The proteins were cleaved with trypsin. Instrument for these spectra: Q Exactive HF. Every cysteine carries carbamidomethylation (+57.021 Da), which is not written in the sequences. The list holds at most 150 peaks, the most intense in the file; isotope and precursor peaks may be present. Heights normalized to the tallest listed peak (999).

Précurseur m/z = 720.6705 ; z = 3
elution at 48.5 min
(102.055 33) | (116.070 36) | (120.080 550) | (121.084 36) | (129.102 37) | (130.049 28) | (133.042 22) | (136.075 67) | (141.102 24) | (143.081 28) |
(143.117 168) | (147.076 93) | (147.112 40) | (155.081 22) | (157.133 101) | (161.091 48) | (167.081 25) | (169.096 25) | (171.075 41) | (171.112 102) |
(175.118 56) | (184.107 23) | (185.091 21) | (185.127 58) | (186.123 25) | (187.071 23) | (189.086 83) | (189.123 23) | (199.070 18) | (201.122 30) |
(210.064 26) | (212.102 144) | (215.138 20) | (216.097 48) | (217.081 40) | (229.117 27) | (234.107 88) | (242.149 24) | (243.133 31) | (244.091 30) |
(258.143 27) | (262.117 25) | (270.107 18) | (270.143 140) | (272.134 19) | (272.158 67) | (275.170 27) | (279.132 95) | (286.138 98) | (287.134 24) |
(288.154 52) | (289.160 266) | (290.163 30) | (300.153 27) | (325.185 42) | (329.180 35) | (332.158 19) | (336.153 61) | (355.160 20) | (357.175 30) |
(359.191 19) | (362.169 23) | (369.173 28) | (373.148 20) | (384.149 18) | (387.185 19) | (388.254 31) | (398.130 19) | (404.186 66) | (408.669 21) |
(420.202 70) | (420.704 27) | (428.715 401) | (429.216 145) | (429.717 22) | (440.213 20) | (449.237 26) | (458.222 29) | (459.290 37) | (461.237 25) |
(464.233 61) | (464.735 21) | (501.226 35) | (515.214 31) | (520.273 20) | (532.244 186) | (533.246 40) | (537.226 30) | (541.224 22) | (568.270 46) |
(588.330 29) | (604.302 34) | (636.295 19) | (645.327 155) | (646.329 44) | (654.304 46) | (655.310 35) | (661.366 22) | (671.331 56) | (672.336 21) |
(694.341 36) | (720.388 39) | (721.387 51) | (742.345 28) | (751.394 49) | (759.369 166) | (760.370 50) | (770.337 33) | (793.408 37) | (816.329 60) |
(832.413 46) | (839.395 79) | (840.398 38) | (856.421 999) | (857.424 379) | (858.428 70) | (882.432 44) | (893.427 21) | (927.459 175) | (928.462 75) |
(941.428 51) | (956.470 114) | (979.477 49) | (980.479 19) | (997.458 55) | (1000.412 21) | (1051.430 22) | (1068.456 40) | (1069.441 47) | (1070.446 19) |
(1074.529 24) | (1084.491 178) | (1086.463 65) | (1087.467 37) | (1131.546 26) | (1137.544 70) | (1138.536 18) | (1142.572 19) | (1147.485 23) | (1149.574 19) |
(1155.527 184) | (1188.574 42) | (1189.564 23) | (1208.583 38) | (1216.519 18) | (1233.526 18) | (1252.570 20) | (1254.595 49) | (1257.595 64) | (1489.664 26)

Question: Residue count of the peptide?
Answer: 21 amino acid residues.

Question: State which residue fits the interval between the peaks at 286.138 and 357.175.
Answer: It works out to 71.037, which fits alanine (A) (residue mass 71.037).

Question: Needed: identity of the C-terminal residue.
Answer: R = arginine.

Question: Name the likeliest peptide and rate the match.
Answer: GIDATNVGDEGGFAPNIQDNR (prob. 99%)

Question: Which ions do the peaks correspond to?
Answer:
mz,ion
856.421,y7
120.080,imm F
428.715,y7 2+
857.424,y7 M+1
289.160,y2
532.244,y4
927.459,y8
143.117,a2
759.369,y6
645.327,y5
429.216,y7 2+ M+1
212.102,int PN
171.112,b2
286.138,b3
839.395,y7-NH3
928.462,y8 M+1
858.428,y7 M+2
420.202,y7-NH3 2+
404.186,y3
1086.463,b12
464.233,y8 2+
175.118,y1
671.331,b7
760.370,y6 M+1
216.097,int TN
1069.441,b12-NH3
568.270,int PNIQD
654.304,b7-NH3
646.329,y5 M+1
325.185,int PNI
1188.574,y11
1068.456,b12-H2O
533.246,y4 M+1
840.398,y7-NH3 M+1
1087.467,b12 M+1
121.084,imm F M+1
329.180,a4
655.310,b7-NH3 M+1
102.055,imm E
515.214,y4-NH3
357.175,b4
290.163,y2 M+1
244.091,int QD
201.122,int ID-CO
458.222,b5
742.345,y6-NH3
300.153,int IDA
229.117,int ID
258.143,a3
420.704,y7-NH3 2+ M+1
1489.664,y14
1131.546,y10
262.117,int GGF
169.096,int AP
141.102,int AP-CO
242.149,int IQ
287.134,int ATN
1074.529,y9
184.107,int PN-CO
187.071,int DA
429.717,y7 2+ M+2
672.336,b7 M+1
464.735,y8 2+ M+1
440.213,b5-H2O
272.134,y2-NH3
1070.446,b12-NH3 M+1
1233.526,b13

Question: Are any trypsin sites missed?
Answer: There are none.